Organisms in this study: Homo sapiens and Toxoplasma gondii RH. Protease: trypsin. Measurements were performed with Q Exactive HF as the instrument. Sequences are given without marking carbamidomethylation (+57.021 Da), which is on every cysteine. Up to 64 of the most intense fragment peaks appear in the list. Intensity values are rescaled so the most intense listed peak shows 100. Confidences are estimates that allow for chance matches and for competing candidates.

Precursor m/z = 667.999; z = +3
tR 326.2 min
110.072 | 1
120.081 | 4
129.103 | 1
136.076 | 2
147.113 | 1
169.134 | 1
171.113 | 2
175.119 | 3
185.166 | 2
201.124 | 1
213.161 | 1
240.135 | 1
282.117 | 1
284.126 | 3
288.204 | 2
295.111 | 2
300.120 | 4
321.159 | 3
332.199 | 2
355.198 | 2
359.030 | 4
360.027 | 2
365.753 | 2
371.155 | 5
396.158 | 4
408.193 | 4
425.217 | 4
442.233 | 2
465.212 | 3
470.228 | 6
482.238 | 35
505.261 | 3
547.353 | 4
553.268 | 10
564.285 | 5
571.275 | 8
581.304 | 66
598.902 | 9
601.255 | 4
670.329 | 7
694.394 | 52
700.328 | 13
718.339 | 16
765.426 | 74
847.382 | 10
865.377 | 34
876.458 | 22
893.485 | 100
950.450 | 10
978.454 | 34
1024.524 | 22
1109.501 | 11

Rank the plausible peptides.
SPDAVTFM[Oxidation]LMQAIVGSYR
Est. probability: 99%

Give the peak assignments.
175.119 = y1; 425.217 = y3; 482.238 = y4; 581.304 = y5; 694.394 = y6; 765.426 = y7; 893.485 = y8; 1024.524 = y9; 300.120 = b3; 371.155 = b4; 470.228 = b5; 571.275 = b6; 718.339 = b7; 865.377 = b8; 978.454 = b9; 1109.501 = b10; 321.159 = y2-NH3; 408.193 = y3-NH3; 465.212 = y4-NH3; 564.285 = y5-NH3; 876.458 = y8-NH3; 553.268 = b6-H2O; 700.328 = b7-H2O; 442.233 = a5; 171.113 = AV internal; 185.166 = IV-CO internal; 201.124 = VT internal; 213.161 = IV internal; 284.126 = PDA internal; 295.111 = FM[Oxidation] internal; 396.158 = TFM[Oxidation] internal; 120.081 = F immonium; 136.076 = Y immonium

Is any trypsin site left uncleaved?
None.

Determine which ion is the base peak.
Assignment for m/z 893.485: y8, i.e. the last 8 residues (QAIVGSYR), charge 1+.

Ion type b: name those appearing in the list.
b3, b4, b5, b6, b7, b8, b9 and b10.